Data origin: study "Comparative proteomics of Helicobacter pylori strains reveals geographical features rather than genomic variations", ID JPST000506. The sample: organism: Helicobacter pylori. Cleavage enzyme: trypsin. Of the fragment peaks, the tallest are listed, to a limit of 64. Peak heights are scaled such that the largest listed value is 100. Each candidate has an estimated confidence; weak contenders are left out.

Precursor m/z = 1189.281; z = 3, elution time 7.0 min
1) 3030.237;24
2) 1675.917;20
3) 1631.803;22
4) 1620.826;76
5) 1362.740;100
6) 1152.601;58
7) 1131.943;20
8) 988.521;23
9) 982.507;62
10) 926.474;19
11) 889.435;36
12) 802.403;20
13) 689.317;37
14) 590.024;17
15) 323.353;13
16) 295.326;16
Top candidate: AEIM[Oxidation]DLLSPIGGVYQAGTLSGNPLAVC[Carbamidomethyl]AGLSALYK
Estimated confidence: 0.60
Lower-ranked matches: none in contention
Measured neutral mass: 3564.821 Da
Fragment matches: 689.317 b6+, 802.403 b7+, 889.435 b8+, 982.507 y9+, 1152.601 y11+, 1362.740 y13+, 1620.826 y16+